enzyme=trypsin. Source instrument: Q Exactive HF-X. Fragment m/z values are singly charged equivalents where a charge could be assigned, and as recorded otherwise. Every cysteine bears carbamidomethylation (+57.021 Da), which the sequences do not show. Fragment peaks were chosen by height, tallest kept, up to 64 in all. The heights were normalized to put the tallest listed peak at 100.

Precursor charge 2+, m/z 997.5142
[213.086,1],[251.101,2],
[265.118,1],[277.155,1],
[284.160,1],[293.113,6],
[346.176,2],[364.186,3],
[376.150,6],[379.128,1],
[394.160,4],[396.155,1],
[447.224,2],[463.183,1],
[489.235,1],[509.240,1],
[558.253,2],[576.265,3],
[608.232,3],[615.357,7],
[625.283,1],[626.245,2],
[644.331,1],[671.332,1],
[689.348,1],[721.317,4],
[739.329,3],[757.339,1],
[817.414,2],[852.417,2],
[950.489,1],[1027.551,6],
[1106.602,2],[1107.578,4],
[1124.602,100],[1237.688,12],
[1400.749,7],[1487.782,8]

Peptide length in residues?
17 residues.

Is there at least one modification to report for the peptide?
No, there is none to report.

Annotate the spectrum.
ion	m/z
y5+	615.36
y7+ +SD	817.41
y9+ +PL	1027.55
y10+ +P	1124.60
y11+ +L	1237.69
y12+ +Y	1400.75
y13+ +S	1487.78
b2+ +YE	293.11
b3+ +T	394.16
b6+ +LSY	757.34
y10-H2O+	1106.60
y10-NH3+	1107.58
b3-H2O+	376.15
b4-H2O+	489.24
b5-H2O+	576.27
b6-H2O+	739.33
b7-H2O+	852.42
a2+	265.12
internal-SY	251.10
internal-YL	277.16
internal-LSY-H2O	346.18
internal-LSY	364.19

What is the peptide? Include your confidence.
YETLSYLPPLSDQQIAR
Confidence: 99%

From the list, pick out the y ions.
y5, y7, y9, y10, y11, y12 and y13.